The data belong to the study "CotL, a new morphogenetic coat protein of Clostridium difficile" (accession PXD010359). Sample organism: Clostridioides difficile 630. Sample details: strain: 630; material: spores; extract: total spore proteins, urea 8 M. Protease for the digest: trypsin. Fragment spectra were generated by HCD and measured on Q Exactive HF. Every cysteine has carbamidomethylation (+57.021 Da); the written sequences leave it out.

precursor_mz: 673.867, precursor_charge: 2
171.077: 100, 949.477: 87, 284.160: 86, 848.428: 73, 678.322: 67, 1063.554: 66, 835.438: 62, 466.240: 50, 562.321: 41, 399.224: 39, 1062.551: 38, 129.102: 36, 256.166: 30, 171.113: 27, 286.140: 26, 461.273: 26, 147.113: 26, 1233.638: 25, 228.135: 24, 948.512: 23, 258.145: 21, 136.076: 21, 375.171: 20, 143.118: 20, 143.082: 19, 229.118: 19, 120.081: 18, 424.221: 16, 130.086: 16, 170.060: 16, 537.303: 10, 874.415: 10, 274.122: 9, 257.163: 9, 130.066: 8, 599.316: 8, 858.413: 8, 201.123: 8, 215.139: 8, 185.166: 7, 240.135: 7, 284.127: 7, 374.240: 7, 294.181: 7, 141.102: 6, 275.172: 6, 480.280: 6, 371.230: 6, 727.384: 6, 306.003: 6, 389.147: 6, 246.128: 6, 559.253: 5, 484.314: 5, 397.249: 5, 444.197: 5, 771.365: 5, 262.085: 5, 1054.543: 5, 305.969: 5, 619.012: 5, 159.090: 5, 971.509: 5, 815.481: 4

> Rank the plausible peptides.
IGIDICITSVQK
Reliability: fairly confident
Lower-ranked matches: nothing close

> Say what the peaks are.
1063.554: y(9), 835.438: y(7), 562.321: y(5), 399.224: b(4), 129.102: y(1)-H2O, 171.113: b(2), 286.140: internal GID, 461.273: y(4), 147.113: y(1), 948.512: y(8), 258.145: y(2)-NH3, 375.171: internal CIT, 143.118: a(2), 130.086: y(1)-NH3, 257.163: y(2)-H2O, 374.240: y(3), 275.172: y(2), 371.230: a(4), 389.147: internal DIC

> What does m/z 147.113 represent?
The signal at m/z 147.113 is annotated y(1): the last residue (K), charge 1+.